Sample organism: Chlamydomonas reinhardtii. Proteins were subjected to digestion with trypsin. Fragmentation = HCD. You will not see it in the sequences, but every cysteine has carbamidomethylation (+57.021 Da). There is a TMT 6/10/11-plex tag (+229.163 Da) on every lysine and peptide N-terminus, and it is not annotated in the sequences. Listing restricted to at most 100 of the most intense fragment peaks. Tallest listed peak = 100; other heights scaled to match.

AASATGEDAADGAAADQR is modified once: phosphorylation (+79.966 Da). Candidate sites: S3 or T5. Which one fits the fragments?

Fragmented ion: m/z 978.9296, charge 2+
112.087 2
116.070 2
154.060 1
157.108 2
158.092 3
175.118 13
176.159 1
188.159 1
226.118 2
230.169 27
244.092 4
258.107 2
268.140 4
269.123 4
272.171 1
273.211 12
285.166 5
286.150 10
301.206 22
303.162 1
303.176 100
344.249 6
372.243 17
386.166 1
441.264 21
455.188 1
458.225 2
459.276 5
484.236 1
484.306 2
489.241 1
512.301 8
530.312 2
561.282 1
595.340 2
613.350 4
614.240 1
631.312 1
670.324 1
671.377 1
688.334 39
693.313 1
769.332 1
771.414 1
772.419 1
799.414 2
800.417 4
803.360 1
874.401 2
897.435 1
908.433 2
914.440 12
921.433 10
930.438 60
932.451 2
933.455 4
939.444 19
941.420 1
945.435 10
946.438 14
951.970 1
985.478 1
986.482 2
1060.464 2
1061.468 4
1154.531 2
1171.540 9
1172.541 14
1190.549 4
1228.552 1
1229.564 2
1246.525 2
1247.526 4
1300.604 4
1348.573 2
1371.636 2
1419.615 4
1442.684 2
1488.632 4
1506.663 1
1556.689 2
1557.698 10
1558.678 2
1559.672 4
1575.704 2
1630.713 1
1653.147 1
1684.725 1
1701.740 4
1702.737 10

T5 fits b3 at 459.276 and b4 at 530.312; the alternative, S3, fails to. The modified site is T5, giving AASAT[Phospho]GEDAADGAAADQR.

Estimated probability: 90%
Alternative assignments: AAS[Phospho]ATGEDAADGAAADQR, probability 10%
Matched peaks for the first candidate: 112.09 is imm. R-NH3; 157.11 is y1-H2O; 158.09 is y1-NH3; 175.12 is y1; 230.17 is whole tag; 244.09 is DQ internal; 258.11 is DAA internal; 273.21 is a1; 285.17 is y2-H2O; 286.15 is y2-NH3; 301.21 is b1; 303.18 is y2; 344.25 is a2; 372.24 is b2; 386.17 is AADQ internal; 441.26 is b3-H2O; 459.28 is b3; 489.24 is y4; 512.30 is b4-H2O; 530.31 is b4; 613.35 is b5-H3PO4; 631.31 is y6; 670.32 is y7-H2O; 688.33 is y7; 693.31 is b5-H2O; 799.41 is b7-H3PO4; 803.36 is y8; 874.40 is y9; 914.44 is b8-H3PO4; 945.44 is y10; 985.48 is b9-H3PO4; 1060.46 is y11; 1171.54 is b11-H3PO4; 1228.55 is b12-H3PO4; 1229.56 is b12-H3PO4 isotope; 1246.53 is y13; 1556.69 is b16-H3PO4; 1558.68 is y17-H3PO4